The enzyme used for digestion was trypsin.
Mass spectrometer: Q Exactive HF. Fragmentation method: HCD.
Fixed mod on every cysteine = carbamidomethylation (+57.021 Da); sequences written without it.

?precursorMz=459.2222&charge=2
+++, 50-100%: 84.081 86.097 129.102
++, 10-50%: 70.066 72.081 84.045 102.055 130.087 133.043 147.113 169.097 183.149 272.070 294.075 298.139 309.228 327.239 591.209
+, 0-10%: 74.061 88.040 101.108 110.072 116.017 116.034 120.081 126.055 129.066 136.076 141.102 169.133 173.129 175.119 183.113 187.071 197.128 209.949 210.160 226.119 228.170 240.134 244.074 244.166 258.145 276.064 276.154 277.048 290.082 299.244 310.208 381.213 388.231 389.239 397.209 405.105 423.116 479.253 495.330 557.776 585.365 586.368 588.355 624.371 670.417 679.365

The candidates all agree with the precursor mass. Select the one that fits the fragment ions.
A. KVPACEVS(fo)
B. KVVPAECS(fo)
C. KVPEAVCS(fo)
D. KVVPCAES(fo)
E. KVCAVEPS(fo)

Result: B, KVVPAECS(fo).

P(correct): 0.90
Ion assignments: 294.075 [y2 +CS(fo)], 423.116 [y3 +E], 591.209 [y5 +PA], 228.170 [b2 +KV], 327.239 [b3 +V], 495.330 [b5 +PA], 624.371 [b6 +E], 116.034 [y1-H2O], 276.064 [y2-H2O], 405.105 [y3-H2O], 210.160 [b2-H2O], 309.228 [b3-H2O], 310.208 [b3-NH3], 101.108 [a1], 299.244 [a3], 298.139 [internal-PAE], 397.209 [internal-VPAE], 70.066 [Imm-P], 72.081 [Imm-V], 84.045 [Imm-E-H2O], 84.081 [Imm-K-NH3], 102.055 [Imm-E], 133.043 [Imm-C(cam)]